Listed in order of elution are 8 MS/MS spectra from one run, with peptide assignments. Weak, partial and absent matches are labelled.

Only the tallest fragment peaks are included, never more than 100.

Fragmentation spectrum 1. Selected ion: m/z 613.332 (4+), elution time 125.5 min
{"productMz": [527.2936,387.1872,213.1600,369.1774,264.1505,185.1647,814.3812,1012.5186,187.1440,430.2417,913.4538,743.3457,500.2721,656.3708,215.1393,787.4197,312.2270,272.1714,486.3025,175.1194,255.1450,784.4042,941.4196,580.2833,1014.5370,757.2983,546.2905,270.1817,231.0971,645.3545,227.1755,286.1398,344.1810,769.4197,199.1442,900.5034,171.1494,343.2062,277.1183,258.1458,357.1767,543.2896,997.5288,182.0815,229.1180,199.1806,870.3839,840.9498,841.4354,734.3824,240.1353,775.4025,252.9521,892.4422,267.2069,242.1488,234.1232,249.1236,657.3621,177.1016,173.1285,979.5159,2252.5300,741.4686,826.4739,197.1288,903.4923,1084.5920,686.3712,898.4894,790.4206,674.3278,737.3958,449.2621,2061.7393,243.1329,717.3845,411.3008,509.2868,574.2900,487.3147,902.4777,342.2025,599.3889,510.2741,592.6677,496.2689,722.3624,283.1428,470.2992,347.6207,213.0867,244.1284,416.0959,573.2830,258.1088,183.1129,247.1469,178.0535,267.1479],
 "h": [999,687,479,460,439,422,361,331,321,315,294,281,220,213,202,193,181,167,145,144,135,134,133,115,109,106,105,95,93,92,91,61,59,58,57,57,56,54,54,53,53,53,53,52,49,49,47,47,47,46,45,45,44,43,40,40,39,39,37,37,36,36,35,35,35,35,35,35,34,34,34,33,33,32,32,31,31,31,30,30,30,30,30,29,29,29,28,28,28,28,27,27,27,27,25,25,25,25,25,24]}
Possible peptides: {"TLTKDDLLNFYKDLLEPSAPR isolated at M+1": "99%"}
Mods: none | Calculated monoisotopic mass: 2448.2900 Da | Stretches of unproven order: T1-L2, T3-D6, F10-K12, L15-E16
Labelled peaks: [(175.1194, "y1"), (187.1440, "a2"), (197.1288, "b2-H2O"), (215.1393, "b2"), (255.1450, "y2-NH3"), (264.1505, "y5 2+"), (272.1714, "y2"), (342.2025, "internal DLL"), (343.2062, "y3"), (430.2417, "y4"), (470.2992, "internal KDLL"), (509.2868, "y5-H2O"), (510.2741, "y5-NH3"), (527.2936, "y5"), (592.6677, "y15 3+"), (674.3278, "b6"), (769.4197, "y7"), (775.4025, "y13 2+"), (784.4042, "b13 2+"), (787.4197, "b7"), (840.9498, "b14 2+"), (900.5034, "b8"), (979.5159, "y9-H2O"), (997.5288, "y9"), (1014.5370, "b9")]

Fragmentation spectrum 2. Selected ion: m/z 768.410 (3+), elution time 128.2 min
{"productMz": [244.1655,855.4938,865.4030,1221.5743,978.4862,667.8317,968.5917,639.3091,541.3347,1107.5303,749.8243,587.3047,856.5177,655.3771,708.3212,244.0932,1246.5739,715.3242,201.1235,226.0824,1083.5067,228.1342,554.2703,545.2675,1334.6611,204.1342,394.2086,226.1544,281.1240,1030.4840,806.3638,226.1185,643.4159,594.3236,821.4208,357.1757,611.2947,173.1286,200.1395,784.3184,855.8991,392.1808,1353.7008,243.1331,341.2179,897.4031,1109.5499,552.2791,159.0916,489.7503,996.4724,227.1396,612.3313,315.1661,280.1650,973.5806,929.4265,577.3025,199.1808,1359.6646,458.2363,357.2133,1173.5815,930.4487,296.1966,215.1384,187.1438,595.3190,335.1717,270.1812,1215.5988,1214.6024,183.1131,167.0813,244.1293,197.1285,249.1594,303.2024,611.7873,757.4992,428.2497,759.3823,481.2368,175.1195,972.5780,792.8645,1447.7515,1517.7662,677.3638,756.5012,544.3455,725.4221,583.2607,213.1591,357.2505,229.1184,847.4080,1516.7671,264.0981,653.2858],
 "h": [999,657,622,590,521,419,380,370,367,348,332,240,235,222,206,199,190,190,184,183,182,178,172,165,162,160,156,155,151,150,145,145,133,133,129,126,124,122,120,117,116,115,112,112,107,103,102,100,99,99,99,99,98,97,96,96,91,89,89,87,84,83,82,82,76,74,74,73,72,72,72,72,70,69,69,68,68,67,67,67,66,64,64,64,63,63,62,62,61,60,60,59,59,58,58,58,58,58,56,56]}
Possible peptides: {"[+43.0058]-ALSTHSPEIENLLSLNPSIPK": "40%"}
Labelled peaks: [(200.1395, "a2"), (226.1544, "y2-H2O"), (227.1396, "y2-NH3"), (228.1342, "b2"), (244.1655, "y2"), (315.1661, "b3"), (341.2179, "internal NLL"), (357.1757, "internal IEN"), (357.2505, "y3"), (428.2497, "y8 2+"), (481.2368, "b9-H2O 2+"), (541.3347, "y5"), (611.7873, "b11 2+"), (655.3771, "y6"), (759.3823, "b14-H2O 2+"), (855.4938, "y8"), (1517.7662, "b14-H2O")]

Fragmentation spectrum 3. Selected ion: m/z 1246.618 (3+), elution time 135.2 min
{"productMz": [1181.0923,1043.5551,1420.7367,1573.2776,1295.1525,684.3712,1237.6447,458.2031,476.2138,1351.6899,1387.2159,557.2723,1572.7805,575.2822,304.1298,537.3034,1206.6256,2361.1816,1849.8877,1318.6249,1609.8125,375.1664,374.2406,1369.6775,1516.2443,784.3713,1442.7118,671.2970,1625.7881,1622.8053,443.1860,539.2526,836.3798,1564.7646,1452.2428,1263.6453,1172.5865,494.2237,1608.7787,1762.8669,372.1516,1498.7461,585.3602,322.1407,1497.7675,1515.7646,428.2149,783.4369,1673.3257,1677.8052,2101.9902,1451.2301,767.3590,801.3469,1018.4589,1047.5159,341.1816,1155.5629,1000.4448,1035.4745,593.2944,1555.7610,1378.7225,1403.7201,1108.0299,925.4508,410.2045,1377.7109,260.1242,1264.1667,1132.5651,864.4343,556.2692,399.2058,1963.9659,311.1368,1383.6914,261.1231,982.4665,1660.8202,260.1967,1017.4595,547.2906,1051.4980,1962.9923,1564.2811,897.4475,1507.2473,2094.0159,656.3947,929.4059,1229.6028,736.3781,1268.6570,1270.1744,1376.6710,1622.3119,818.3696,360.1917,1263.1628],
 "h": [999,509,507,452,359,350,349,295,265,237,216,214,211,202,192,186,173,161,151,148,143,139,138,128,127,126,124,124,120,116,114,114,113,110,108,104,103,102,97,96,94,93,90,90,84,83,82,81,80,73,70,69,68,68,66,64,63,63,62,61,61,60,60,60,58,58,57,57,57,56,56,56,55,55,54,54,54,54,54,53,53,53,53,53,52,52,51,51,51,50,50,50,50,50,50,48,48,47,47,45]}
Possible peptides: {"SFSATVNEQAIDIPGLMISHQQYYPYVFYNIK isolated at M+1": "99%"}
Mods: none | Calculated monoisotopic mass: 3735.8283 Da | Stretches of unproven order: S1-S3, A4-T5, G15-L16, P25-Y26, I31-K32
Labelled peaks: [(260.1242, "internal SAT"), (260.1967, "y2"), (261.1231, "internal YP"), (304.1298, "b3-H2O"), (311.1368, "internal FY"), (322.1407, "b3"), (360.1917, "internal PYV"), (372.1516, "internal NEQ"), (374.2406, "y3"), (375.1664, "b4-H2O"), (399.2058, "internal PGLM"), (428.2149, "internal QAID"), (443.1860, "internal NEQA"), (476.2138, "b5-H2O"), (494.2237, "b5"), (537.3034, "y4"), (575.2822, "b6-H2O"), (593.2944, "b6"), (684.3712, "y5"), (783.4369, "y6"), (784.3713, "internal PYVFYN"), (818.3696, "b8-H2O"), (836.3798, "b8"), (925.4508, "y14 2+"), (1017.4595, "b10-H2O"), (1018.4589, "b10-NH3"), (1035.4745, "b10"), (1043.5551, "y8"), (1047.5159, "y16 2+"), (1132.5651, "y18 2+"), (1172.5865, "y19-NH3 2+"), (1181.0923, "y19 2+"), (1206.6256, "y9"), (1237.6447, "y20 2+"), (1295.1525, "y21 2+"), (1351.6899, "y22 2+"), (1369.6775, "y10"), (1376.6710, "b13"), (1387.2159, "y23 2+"), (1442.7118, "y24-NH3 2+"), (1451.2301, "y24 2+"), (1507.2473, "y25-NH3 2+"), (1515.7646, "y25 2+"), (1564.2811, "y26-NH3 2+"), (1572.7805, "y26 2+"), (1573.2776, "y26 2+ isotope"), (1608.7787, "y12-NH3"), (1622.3119, "y27 2+"), (1622.8053, "y27 2+ isotope"), (1625.7881, "y12"), (1762.8669, "y13"), (1849.8877, "y14"), (1962.9923, "y15"), (2094.0159, "y16"), (2361.1816, "y19")]

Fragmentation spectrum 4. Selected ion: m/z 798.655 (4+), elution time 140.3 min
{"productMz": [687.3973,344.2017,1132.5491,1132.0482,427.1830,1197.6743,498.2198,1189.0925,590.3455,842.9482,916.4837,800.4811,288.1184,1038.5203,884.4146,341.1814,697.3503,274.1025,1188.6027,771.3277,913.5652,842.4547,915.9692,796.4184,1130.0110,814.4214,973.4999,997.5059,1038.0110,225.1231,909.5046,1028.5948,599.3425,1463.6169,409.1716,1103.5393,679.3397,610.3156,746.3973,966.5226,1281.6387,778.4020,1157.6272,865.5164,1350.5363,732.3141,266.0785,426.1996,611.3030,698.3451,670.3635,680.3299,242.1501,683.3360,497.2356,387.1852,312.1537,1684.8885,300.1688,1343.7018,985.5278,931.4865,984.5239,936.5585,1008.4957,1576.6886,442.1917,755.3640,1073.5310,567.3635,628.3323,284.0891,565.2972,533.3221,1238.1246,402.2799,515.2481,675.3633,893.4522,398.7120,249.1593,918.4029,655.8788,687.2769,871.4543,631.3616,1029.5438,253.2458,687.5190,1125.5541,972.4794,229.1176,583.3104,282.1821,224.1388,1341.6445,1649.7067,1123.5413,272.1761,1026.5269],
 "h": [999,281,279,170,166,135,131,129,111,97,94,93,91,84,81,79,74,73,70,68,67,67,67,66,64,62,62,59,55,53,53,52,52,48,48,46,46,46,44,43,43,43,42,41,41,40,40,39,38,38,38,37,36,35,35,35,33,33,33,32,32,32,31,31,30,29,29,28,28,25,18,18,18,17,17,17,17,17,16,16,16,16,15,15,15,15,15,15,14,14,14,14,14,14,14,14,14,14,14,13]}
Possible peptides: {"QLSDAISVIGMEDFPDKWEDLLPGMVKR isolated at M+2": "99%"}
Mods: none | Calculated monoisotopic mass: 3188.5886 Da | Stretches of unproven order: Q1-L2, S3-A5, P15-K17, V26-R28
Labelled peaks: [(224.1388, "b2-H2O"), (225.1231, "b2-NH3"), (229.1176, "internal DL"), (242.1501, "b2"), (274.1025, "internal SDA"), (312.1537, "b3-NH3"), (341.1814, "internal PDK"), (344.2017, "y6 2+"), (387.1852, "internal LSDA"), (402.2799, "y3"), (426.1996, "b4-H2O"), (427.1830, "b4-NH3"), (497.2356, "b5-H2O"), (498.2198, "b5-NH3"), (515.2481, "b5"), (533.3221, "y4"), (590.3455, "y5"), (610.3156, "b6-H2O"), (611.3030, "b6-NH3"), (628.3323, "b6"), (670.3635, "y6-NH3"), (687.3973, "y6"), (697.3503, "b7-H2O"), (698.3451, "b7-NH3"), (771.3277, "internal PDKWED"), (796.4184, "b8-H2O"), (800.4811, "y7"), (814.4214, "b8"), (842.4547, "y14 2+"), (909.5046, "b9-H2O"), (913.5652, "y8"), (915.9692, "y15 2+"), (966.5226, "b10-H2O"), (973.4999, "y16 2+"), (984.5239, "b10"), (985.5278, "b10 isotope"), (1028.5948, "y9"), (1038.0110, "y17 2+"), (1038.5203, "y17 2+ isotope"), (1103.5393, "y18 2+"), (1123.5413, "y19-NH3 2+"), (1130.0110, "b20-H2O 2+"), (1132.0482, "y19 2+"), (1132.5491, "y19 2+ isotope"), (1157.6272, "y10"), (1188.6027, "y20 2+"), (1238.1246, "y21 2+"), (1281.6387, "y22 2+"), (1341.6445, "b13-H2O"), (1343.7018, "y11")]

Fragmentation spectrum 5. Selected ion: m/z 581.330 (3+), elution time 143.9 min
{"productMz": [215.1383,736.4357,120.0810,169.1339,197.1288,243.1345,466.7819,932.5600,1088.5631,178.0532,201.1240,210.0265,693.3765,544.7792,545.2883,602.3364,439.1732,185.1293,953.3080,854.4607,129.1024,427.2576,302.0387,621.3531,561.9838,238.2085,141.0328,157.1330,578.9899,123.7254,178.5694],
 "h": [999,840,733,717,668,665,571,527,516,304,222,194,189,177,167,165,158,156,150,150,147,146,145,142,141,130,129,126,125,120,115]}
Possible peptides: {"LELAILSFFEQFRK isolated at M+1": "85%"}
Mods: none | Calculated monoisotopic mass: 1739.9610 Da | Stretches of unproven order: L1-E2, S7-F8, F9-K14
Labelled peaks: [(120.0810, "Imm-F"), (129.1024, "y1-H2O"), (215.1383, "a2"), (243.1345, "b2"), (427.2576, "b4"), (544.7792, "y8 2+"), (693.3765, "y11 2+"), (854.4607, "y6"), (1088.5631, "y8")]

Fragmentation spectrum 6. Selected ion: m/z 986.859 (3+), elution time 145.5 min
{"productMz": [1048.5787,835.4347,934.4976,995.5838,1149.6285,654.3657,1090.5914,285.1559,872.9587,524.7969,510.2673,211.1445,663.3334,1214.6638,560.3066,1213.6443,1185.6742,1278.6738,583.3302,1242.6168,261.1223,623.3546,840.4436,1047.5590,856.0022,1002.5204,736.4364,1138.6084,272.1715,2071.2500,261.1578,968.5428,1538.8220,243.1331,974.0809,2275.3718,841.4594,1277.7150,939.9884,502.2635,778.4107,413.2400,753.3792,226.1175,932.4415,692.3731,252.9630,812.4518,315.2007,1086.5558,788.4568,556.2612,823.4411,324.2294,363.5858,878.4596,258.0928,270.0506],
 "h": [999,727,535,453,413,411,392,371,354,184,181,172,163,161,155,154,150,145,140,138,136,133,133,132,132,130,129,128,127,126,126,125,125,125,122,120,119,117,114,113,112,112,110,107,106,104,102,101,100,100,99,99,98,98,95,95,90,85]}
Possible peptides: {"EKVEAVTIIETPPMMVVGVVGYIETPR isolated at M+1": "90%"}
Mods: none | Calculated monoisotopic mass: 2956.5654 Da | Stretches of unproven order: E1-T11, P12-M14, M15-V17, G18-V19, Y22-I23, E24-T25, P26-R27
Labelled peaks: [(272.1715, "y2"), (502.2635, "y4"), (556.2612, "internal PPMMV"), (778.4107, "y6"), (835.4347, "y7"), (872.9587, "y16 2+"), (934.4976, "y8"), (1090.5914, "y10"), (1538.8220, "b14")]

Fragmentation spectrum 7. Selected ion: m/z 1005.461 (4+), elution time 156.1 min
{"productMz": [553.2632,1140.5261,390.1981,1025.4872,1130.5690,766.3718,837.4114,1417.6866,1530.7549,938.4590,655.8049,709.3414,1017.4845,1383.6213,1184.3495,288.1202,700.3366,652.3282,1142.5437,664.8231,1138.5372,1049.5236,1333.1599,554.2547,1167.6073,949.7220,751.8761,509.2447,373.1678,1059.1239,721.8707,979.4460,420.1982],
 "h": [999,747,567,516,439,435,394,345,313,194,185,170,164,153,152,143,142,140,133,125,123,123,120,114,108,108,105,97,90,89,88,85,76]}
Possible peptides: {"LSTEAERETISEALTAASDWLDEDGWDSTANVYNEK isolated at M+2": "90%"}
Mods: none | Calculated monoisotopic mass: 4015.8083 Da | Stretches of unproven order: L1-T9, S11-A13, T15-D24, G25-W26, N34-K36
Labelled peaks: [(288.1202, "internal SEA"), (373.1678, "y3-NH3"), (390.1981, "y3"), (509.2447, "b9 2+"), (553.2632, "y4"), (652.3282, "y5"), (664.8231, "b12-H2O 2+"), (700.3366, "b13-H2O 2+"), (709.3414, "b13 2+"), (766.3718, "y6"), (837.4114, "y7"), (938.4590, "y8"), (1017.4845, "b9"), (1025.4872, "y9"), (1130.5690, "b10"), (1140.5261, "y10"), (1383.6213, "y12"), (1417.6866, "b13"), (1530.7549, "b14")]

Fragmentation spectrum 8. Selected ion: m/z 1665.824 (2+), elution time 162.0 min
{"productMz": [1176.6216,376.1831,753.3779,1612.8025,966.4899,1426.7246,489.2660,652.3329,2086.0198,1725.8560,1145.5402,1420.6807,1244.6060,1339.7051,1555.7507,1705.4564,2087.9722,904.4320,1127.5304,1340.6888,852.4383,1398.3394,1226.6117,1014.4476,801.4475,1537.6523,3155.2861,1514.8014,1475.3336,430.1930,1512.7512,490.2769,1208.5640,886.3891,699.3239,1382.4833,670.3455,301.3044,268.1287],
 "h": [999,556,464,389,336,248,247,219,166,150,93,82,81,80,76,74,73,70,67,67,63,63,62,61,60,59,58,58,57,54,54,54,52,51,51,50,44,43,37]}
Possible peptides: {"VTAEQTSWELVC[+57.0215]SLLGESYPINVTYIGDGK isolated at M+1": "90%"}
Mods: carbamidomethylation on C12 | Calculated monoisotopic mass: 3328.6173 Da | Stretches of unproven order: V1-L10, C12-L14, P20-I21, G27-K30
Labelled peaks: [(376.1831, "y4"), (430.1930, "internal TAEQ"), (489.2660, "y5"), (652.3329, "y6"), (699.3239, "b7-H2O"), (753.3779, "y7"), (852.4383, "y8"), (886.3891, "b8-NH3"), (966.4899, "y9"), (1014.4476, "b9-H2O"), (1127.5304, "b10-H2O"), (1145.5402, "b10"), (1176.6216, "y11"), (1226.6117, "b11-H2O"), (1244.6060, "b11"), (1339.7051, "y12"), (1426.7246, "y13"), (1555.7507, "y14"), (1612.8025, "y15"), (1725.8560, "y16"), (2086.0198, "y19")]

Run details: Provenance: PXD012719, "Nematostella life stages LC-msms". The sample originates from Nematostella vectensis. Peptides were produced with trypsin as the protease. Which instrument and fragmentation? Q Exactive and HCD.